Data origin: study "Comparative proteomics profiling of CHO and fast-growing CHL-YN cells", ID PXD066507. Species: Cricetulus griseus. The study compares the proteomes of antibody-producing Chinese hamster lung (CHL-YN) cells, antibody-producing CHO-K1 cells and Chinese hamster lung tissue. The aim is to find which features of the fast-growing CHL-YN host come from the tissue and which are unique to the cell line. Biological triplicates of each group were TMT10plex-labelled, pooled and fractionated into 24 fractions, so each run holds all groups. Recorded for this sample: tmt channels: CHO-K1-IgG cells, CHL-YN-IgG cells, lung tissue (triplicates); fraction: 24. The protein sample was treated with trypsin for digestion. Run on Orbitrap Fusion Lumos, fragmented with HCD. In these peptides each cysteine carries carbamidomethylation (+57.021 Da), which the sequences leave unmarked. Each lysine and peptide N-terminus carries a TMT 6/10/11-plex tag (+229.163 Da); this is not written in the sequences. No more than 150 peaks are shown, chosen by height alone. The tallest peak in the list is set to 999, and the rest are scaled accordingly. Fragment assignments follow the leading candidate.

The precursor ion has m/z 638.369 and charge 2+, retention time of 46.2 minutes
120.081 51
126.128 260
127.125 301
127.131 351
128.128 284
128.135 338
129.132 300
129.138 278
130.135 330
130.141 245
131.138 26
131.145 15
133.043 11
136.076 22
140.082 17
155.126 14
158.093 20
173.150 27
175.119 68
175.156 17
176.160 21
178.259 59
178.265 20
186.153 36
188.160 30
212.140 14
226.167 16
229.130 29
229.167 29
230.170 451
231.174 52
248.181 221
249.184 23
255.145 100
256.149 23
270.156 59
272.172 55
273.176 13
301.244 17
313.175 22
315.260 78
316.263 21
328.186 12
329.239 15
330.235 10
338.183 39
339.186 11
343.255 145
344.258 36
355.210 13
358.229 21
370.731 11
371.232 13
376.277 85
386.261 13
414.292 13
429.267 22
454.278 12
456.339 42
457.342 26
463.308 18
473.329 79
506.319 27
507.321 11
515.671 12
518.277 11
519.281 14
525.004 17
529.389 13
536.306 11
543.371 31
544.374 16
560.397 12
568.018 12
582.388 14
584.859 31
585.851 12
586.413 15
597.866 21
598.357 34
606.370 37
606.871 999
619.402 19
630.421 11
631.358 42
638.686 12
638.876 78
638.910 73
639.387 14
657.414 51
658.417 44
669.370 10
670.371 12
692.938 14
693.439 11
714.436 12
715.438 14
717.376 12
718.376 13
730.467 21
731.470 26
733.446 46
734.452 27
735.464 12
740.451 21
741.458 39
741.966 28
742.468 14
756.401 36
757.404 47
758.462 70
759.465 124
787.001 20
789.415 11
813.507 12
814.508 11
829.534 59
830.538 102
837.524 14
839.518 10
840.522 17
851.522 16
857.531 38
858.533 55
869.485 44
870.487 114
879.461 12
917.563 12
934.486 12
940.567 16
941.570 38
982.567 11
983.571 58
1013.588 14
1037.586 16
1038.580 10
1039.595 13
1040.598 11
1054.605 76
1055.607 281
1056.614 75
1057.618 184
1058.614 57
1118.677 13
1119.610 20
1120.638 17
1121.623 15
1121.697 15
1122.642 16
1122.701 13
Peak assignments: 230.170 whole tag | 127.131 reporter | 128.135 reporter | 130.135 reporter | 127.125 reporter | 129.132 reporter | 128.128 reporter | 129.138 reporter | 126.128 reporter | 130.141 reporter | 343.255 b1 | 255.145 y2-NH3 | 315.260 a1 | 758.462 b5 | 175.119 y1 | 829.534 a6 | 272.172 y2 | 231.174 whole tag M+1 | 657.414 b4 | 658.417 b4 M+1 | 869.485 y8-CH4SO | 456.339 b2 | 857.531 b6 | 606.370 precursor-CH4SO++ | 756.401 y7-CH4SO | 344.258 b1 M+1 | 543.371 b3 | 131.138 reporter | 457.342 b2 M+1 | 256.149 y2-NH3 M+1 | 316.263 a1 M+1 | 740.451 b5-H2O | 730.467 a5 | 158.093 y1-NH3 | 544.374 b3 M+1 | 940.567 b7-CH4SO | 131.145 reporter | 273.176 y2 M+1 | 355.210 y3-CH4SO | 454.278 y4-CH4SO | 518.277 y4 | 839.518 b6-H2O | 669.370 y6-CH4SO
Candidate sequences:
#1 LLSNTVM(ox)PR [0.90]
PTMs: oxidation on M7; Theoretical neutral mass: 1274.7219 Da; Share of listed intensity explained: 50%; Bond coverage: 8 of 8; From protein: Catenin alpha-1 (Ctnna1, G3HEY9)